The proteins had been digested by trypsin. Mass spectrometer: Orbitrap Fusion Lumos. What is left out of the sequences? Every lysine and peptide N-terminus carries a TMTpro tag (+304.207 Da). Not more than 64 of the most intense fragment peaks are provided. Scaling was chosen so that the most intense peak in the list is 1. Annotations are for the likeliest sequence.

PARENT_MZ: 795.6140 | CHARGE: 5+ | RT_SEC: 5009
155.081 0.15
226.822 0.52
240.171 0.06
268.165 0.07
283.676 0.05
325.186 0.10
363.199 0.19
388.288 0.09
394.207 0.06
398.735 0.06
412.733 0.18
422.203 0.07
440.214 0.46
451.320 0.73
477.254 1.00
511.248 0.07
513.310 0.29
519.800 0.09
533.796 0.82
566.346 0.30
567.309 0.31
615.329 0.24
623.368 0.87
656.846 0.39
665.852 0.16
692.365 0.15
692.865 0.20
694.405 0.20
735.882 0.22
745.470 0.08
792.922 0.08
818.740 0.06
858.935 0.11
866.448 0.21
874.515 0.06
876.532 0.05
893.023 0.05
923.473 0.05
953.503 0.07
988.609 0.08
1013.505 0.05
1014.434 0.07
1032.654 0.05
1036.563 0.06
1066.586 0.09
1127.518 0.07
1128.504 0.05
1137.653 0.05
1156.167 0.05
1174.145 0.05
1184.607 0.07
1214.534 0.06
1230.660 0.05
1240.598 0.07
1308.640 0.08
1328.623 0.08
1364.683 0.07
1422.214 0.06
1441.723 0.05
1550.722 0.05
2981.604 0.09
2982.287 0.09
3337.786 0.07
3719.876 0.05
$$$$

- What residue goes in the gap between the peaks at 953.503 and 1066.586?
  The peaks are 113.083 apart, matching leucine or isoleucine (L/I) with residue mass 113.084.

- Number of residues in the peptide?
  32 residues long.

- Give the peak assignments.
  155.081: internal-PG | 268.165: internal-IPG | 283.676: y2^2 | 325.186: internal-PGLG | 363.199: b4^2 | 412.733: b5^2 | 440.214: internal-PGLGD | 451.320: y1 | 477.254: b6^2 | 511.248: internal-PGLGDA | 513.310: b2 | 533.796: b7^2 | 566.346: y2 | 567.309: y9^2 | 615.329: b8^2 | 623.368: y3 | 656.846: b9-H2O^2 | 665.852: b9^2 | 692.365: b10-H2O^2 | 692.865: b10-H2O^2 13C | 694.405: y4 | 735.882: b11-H2O^2 | 858.935: b13^2 | 866.448: y6 | 953.503: b6 | 1036.563: y8 | 1066.586: b7 | 1364.683: b22^2

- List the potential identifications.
  AHPDVELYTASIDQGLNEHGYIIPGLGDAGDK (prob. 99%)